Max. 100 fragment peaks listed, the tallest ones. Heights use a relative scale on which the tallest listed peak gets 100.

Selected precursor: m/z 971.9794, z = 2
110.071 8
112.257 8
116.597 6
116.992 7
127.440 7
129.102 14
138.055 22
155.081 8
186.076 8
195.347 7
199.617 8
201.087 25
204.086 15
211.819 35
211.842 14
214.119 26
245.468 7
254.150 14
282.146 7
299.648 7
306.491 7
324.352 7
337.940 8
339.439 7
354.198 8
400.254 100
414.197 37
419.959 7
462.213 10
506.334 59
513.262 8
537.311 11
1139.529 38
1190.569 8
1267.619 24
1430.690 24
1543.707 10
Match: EAVNVYKTDEQEHPGVK (prob. 90%)
Modifications: none | Formula: C84H131N23O30 | Matched intensity: 56% | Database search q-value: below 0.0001 | Species: Bacillus subtilis | Neutral mass: 1941.944 Da | Residues the ladder does not order: E1-A2, V3-N4, T8-E12, P14-K17
Ions assigned: 400.254 is y4, 537.311 is y5, 1139.529 is y10, 1267.619 is y11, 1430.690 is y12, 201.087 is b2, 414.197 is b4, 513.262 is b5, 1543.707 is b13, 129.102 is y1-H2O, 282.146 is b3-H2O, 155.081 is int(PG), 214.119 is int(VN), 254.150 is int(PGV), 110.071 is imm. H

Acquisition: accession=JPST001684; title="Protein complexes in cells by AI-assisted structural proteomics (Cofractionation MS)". Source species: Bacillus subtilis subsp. subtilis str. 168. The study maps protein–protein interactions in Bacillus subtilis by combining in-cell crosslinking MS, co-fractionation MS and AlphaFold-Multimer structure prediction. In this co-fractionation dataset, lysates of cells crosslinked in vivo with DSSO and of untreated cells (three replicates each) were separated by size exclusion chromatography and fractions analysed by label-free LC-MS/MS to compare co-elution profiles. Conditions of this sample: strain: 168. For digestion, trypsin was used. The instrument was Q Exactive.